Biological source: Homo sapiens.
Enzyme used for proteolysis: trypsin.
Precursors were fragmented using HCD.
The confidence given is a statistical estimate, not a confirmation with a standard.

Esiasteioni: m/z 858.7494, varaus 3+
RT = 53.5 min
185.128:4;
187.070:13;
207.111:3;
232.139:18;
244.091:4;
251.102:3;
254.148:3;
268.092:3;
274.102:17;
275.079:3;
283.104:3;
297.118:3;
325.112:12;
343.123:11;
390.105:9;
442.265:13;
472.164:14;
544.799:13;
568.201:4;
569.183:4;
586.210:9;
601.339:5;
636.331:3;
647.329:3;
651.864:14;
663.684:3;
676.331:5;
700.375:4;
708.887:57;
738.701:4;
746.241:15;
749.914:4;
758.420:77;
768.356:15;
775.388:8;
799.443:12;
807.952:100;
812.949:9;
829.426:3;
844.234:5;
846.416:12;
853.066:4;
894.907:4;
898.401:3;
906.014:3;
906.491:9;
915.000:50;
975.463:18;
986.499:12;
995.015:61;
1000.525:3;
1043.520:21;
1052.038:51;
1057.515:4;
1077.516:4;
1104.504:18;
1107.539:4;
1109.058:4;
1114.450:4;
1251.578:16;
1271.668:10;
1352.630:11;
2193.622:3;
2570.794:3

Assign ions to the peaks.
232.14 (y2 +GR), 676.33 (y6), 544.80 (y10^2+), 601.34 (y11^2+ +L), 651.86 (y12^2+ +T), 708.89 (y13^2+ +N), 758.42 (y14^2+ +V), 807.95 (y15^2+ +V), 915.00 (y17^2+ +DV), 995.02 (y18^2+ +C[Carbamidomethyl]), 1052.04 (y19^2+ +N), 343.12 (b4), 472.16 (b5 +E), 586.21 (b6 +N), 746.24 (b7 +C[Carbamidomethyl]), 1107.54 (b21^2+), 700.38 (y13-NH3^2+), 749.91 (y14-NH3^2+), 799.44 (y15-NH3^2+), 906.49 (y17-NH3^2+), 986.50 (y18-NH3^2+), 1043.52 (y19-NH3^2+), 268.09 (b3-H2O), 325.11 (b4-H2O), 568.20 (b6-H2O), 569.18 (b6-NH3), 844.23 (b8-NH3), 853.07 (parent-NH3^3+), 187.07 (GE internal), 244.09 (EN internal), 274.10 (SGE internal), 275.08 (NC[Carbamidomethyl] internal), 390.11 (NC[Carbamidomethyl]D internal)

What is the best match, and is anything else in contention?
[Gln->pyro-Glu]-QSSGENC[Carbamidomethyl]DVVVNTLGKRAPAFEGR
Assignment confidence: secure